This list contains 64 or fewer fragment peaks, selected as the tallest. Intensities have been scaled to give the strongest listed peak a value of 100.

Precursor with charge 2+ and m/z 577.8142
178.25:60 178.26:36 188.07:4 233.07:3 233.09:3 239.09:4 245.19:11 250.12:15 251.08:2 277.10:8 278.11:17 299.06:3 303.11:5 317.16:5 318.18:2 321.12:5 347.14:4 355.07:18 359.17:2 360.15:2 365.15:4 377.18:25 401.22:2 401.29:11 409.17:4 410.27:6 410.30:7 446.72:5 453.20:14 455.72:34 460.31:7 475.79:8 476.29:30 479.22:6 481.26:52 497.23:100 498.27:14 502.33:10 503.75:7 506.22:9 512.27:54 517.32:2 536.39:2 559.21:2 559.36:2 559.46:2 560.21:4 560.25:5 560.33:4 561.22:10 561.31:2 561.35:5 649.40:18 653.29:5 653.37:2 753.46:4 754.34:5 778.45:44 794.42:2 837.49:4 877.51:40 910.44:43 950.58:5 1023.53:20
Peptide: NYVEFTRIL, 99%
Modifications: none | Elemental formula: C54H83N13O15 | Calculated mass: 1153.6132 Da | Cleavages seen: 7 of 8 | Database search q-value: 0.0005 | From protein: Myosin regulatory light polypeptide 9 (MYL9, P24844) | Protein positions: 155-163 | Precursor neutral mass: 1153.614 Da
Assignments: 512.27 b8++, 778.45 y6+, 910.44 b7+, 877.51 y7+, 455.72 b7++, 377.18 b3+, 1023.53 b8+, 649.40 y5+, 278.11 b2+, 250.12 a2+, 245.19 y2+, 401.29 y3+, 502.33 y4+, 506.22 b4+, 503.75 b8-NH3++, 754.34 b6+, 653.29 b5+, 446.72 b7-H2O++, 359.17 b3-H2O+, 360.15 b3-NH3+

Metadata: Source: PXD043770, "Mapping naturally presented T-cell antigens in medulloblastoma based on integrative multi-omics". The origin of the sample is Homo sapiens. Sample conditions: material: brain tumor tissue; clinical group: medulloblastoma; extract: HLA class I immunoprecipitation (W6/32). No enzymatic digestion preceded the measurement of these peptides. The peptide ions were fragmented by CID; the mass spectrometer was Orbitrap Fusion Lumos.